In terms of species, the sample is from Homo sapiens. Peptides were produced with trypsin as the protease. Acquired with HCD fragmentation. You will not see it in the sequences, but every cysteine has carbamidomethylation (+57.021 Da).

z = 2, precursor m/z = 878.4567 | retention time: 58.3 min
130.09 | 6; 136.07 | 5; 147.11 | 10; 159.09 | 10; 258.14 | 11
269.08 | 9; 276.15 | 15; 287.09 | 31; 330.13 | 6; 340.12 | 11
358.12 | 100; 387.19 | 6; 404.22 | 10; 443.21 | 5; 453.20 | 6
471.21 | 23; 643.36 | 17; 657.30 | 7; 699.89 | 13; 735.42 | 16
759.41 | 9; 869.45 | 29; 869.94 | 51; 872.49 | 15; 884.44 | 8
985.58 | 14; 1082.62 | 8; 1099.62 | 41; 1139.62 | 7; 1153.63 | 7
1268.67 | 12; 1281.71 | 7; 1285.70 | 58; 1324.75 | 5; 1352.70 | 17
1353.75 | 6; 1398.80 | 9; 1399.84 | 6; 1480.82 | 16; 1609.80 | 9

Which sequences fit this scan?
* (ac)-EDAIWNLLRQAQEK (0.99)

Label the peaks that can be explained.
358.12 -> b3; 1285.70 -> y10; 869.94 -> parent-NH3++; 1099.62 -> y9; 287.09 -> b2; 869.45 -> parent-H2O++; 471.21 -> b4; 643.36 -> y10++; 1352.70 -> b11; 735.42 -> y12++; 276.15 -> y2; 872.49 -> y7; 985.58 -> y8; 699.89 -> y11++; 1268.67 -> y10-NH3; 258.14 -> y2-H2O; 340.12 -> b3-H2O; 147.11 -> y1; 159.09 -> Imm-W; 404.22 -> y3; 759.41 -> y6; 1398.80 -> y11; 1609.80 -> b13; 269.08 -> b2-H2O; 657.30 -> b5; 453.20 -> b4-H2O; 387.19 -> y3-NH3; 330.13 -> a3; 130.09 -> y1-NH3; 443.21 -> a4

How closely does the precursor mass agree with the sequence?
The error is +2.1 ppm, given a calculated m/z of 878.4549.

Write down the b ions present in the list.
b2, b3, b4, b5, b11 and b13.

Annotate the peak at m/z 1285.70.
For m/z 1285.70, the assignment is y10: the last 10 residues (WNLLRQAQEK), charge 1+.

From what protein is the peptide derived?
Lactotransferrin (LTF, P02788), residues 283 to 296.